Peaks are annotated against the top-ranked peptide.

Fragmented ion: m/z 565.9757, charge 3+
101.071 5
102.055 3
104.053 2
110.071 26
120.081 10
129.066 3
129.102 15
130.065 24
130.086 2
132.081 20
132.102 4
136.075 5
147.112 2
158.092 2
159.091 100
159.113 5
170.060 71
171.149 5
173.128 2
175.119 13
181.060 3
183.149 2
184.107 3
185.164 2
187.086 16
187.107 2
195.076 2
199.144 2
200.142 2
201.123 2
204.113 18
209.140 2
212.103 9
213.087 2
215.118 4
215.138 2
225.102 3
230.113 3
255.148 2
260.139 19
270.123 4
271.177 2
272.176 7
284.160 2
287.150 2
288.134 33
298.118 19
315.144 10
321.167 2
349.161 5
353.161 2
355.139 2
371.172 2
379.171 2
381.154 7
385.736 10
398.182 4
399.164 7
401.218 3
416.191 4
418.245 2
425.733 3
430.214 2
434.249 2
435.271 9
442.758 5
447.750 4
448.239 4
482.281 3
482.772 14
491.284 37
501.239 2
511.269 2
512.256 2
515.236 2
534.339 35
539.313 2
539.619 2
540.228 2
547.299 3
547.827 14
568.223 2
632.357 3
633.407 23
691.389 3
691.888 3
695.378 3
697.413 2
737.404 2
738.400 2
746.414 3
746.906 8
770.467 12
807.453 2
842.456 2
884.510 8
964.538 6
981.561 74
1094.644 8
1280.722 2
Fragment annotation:
imm(Q) 101.071
imm(H) 110.071
imm(F) 120.081
y1-NH3 158.092
imm(W) 159.091
VV-CO internal 171.149
y1 175.119
PN-CO internal 184.107
VV internal 199.144
PN internal 212.103
QT internal 230.113
TW-CO internal 260.139
TW-H2O internal 270.123
y2-NH3 271.177
a2 287.150
TW internal 288.134
b2-NH3 298.118
b2 315.144
PNH internal 349.161
y6++ 385.736
b3-H2O 398.182
b3-NH3 399.164
TWL internal 401.218
b3 416.191
y3-NH3 418.245
y7-NH3++ 434.249
y3 435.271
y7++ 442.758
y8-NH3++ 482.772
y8++ 491.284
WLPN internal 511.269
y4 534.339
y9-NH3++ 539.313
PNHVV internal 547.299
y9++ 547.827
y10-NH3++ 632.357
y5 633.407
y11++ 691.389
y11++ M+1 691.888
y12-H2O++ 746.414
y12-NH3++ 746.906
y6 770.467
y7 884.510
y8-NH3 964.538
y8 981.561
y9 1094.644
y10 1280.722
Possible identities:
1) WQTWLPNHVVFLR - firm
PTMs: none
Molecular formula: C83H118N22O17
Cleavages seen: 10 of 12
From protein: Nuclear pore complex protein Nup88 (NUP88, Q99567)
Residues: 14-26
Precursor neutral mass: 1694.905 Da
Residues whose order the peaks leave open: W1-Q2, F11-L12

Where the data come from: The sample originates from Homo sapiens. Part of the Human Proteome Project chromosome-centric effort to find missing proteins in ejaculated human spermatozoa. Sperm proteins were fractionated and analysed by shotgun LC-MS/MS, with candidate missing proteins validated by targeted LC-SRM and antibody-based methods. Sample details: material: ejaculated spermatozoa. Fragmentation was carried out by HCD.